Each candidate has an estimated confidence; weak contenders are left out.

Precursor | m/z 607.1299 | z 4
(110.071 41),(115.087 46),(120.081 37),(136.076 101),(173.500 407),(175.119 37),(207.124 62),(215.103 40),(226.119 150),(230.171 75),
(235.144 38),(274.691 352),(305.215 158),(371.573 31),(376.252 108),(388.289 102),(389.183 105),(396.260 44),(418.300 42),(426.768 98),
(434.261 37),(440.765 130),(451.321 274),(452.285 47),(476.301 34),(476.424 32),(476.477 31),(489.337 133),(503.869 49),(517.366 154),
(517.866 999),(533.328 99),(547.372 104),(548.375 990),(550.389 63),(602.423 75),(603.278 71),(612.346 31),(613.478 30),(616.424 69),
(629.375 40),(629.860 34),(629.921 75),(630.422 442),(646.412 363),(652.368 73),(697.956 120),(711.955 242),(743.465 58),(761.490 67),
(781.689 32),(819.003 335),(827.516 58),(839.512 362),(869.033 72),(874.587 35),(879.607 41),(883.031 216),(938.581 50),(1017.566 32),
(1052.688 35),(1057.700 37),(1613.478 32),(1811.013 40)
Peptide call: (tmtpro)-AIIK(tmtpro)PQYVDQIPK(tmtpro) [99%]
PTMs: a TMTpro tag on the N-terminus, a TMTpro tag on K4 and a TMTpro tag on K13; Formula: C95[13C]21H192N20[15N]6O28; Theoretical neutral mass: 2424.4926 Da; Explained intensity: 58%; Bonds covered: 11 of 12; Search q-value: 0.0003; Protein: ATP-binding cassette sub-family E member 1 (Abce1, P61222); Position in protein: 166-178; Precursor neutral mass: 2424.490 Da; Order not fixed by the main ion series: P5-Q6
Fragment ions: 517.87 b4(2+), 548.38 y2, 630.42 b6(2+), 274.69 y2(2+), 819.00 b9(2+), 451.32 y1, 711.96 b7(2+), 883.03 b10(2+), 305.22 whole tag, 226.12 int PQ, 489.34 b2, 376.25 b1, 389.18 int PQY, 136.08 Imm-Y, 602.42 b3, 603.28 int PQYVD, 761.49 b8(2+), 215.10 int VD

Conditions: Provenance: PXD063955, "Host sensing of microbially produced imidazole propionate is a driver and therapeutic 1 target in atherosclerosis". Species: Mus musculus. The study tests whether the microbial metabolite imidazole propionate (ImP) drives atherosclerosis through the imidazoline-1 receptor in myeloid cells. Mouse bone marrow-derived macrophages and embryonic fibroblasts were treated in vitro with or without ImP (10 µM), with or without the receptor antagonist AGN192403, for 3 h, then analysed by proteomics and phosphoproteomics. For digestion, trypsin was used. MS instrument: Orbitrap Fusion | fragmentation: HCD.